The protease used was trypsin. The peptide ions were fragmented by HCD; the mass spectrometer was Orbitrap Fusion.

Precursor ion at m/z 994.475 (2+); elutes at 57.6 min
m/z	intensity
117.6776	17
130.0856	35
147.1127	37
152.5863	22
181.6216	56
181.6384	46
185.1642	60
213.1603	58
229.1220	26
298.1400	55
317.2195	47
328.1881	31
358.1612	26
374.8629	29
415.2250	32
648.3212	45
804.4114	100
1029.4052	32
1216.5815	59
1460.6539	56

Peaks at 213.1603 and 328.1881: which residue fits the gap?
Gap 115.0278: aspartate (D), residue mass 115.0269.

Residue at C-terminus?
Lysine (K).

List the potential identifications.
VLDSLDESSTHGVSEDGLK
Reliability: very strong

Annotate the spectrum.
y1	147.1127
y3	317.2195
y6	648.3212
y8	804.4114
y12	1216.5815
y14	1460.6539
b2	213.1603
b3	328.1881
y1-17	130.0856
a2	185.1642
int LDE	358.1612

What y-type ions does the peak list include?
y1, y3, y6, y8, y12 and y14.

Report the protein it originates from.
Protein LIKE EARLY STARVATION, chloroplastic (LESV, Q5EAH9), residues 300 to 318 (other genes whose proteins hold it: 3).